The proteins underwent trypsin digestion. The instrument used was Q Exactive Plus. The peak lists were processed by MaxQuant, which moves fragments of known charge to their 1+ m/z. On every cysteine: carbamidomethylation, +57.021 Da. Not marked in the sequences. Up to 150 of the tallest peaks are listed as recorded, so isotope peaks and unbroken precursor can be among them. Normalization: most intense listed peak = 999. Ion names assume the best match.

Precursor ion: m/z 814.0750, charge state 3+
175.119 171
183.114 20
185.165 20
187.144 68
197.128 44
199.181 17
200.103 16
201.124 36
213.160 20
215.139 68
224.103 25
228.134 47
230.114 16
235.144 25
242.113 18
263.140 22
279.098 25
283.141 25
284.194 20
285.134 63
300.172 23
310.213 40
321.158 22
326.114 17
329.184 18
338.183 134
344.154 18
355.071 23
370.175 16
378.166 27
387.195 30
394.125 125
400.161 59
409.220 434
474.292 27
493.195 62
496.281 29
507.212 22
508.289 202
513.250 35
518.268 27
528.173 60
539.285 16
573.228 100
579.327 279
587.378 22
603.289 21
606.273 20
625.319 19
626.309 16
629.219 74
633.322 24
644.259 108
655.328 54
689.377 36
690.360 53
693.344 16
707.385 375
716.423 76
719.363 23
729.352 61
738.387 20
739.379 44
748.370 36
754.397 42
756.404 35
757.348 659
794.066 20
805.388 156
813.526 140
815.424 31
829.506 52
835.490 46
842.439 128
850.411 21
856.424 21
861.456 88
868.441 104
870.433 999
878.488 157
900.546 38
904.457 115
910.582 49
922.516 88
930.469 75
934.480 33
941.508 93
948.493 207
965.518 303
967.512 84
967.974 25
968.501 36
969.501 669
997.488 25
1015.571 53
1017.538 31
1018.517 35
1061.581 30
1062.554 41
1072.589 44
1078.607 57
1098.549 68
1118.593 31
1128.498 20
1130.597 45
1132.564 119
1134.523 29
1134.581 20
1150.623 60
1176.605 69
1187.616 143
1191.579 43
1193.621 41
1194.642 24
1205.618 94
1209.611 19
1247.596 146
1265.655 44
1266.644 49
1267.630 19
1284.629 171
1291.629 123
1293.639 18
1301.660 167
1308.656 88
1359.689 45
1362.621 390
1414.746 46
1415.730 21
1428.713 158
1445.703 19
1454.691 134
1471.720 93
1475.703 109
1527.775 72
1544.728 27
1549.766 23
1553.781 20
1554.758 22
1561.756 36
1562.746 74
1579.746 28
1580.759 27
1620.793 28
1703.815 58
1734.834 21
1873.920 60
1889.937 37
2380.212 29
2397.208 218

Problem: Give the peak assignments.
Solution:
y1 175.12
internal-LS-H2O 183.11
internal-IV-CO 185.17
internal-QA 200.10
internal-LS 201.12
internal-IV 213.16
internal-VY-CO 235.14
internal-VY 263.14
internal-YD 279.10
y2-NH3 321.16
y2 338.18
b7-H2O++ 370.18
internal-VYD 378.17
internal-YDD 394.13
y3 409.22
internal-VYDD 493.20
internal-YDDL 507.21
y4 508.29
b5 573.23
y5 579.33
b6 644.26
y6-NH3 690.36
y6 707.39
b13-H2O++ 729.35
b7 757.35
y14++ 842.44
y7-NH3 861.46
b8 870.43
y7 878.49
a9 941.51
y8-NH3 948.49
y8 965.52
b9 969.50
y9-NH3 1061.58
y9 1078.61
b10 1132.56
y10-NH3 1176.61
y10 1193.62
b11 1247.60
y11-NH3 1291.63
y11 1308.66
b12 1362.62
y12-NH3 1454.69
y12 1471.72
b13 1475.70
b14-H2O 1544.73
b14 1562.75

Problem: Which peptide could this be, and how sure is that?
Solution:
* DRGEDALIVYDDLSK[Carbamyl]QAVAYR, very likely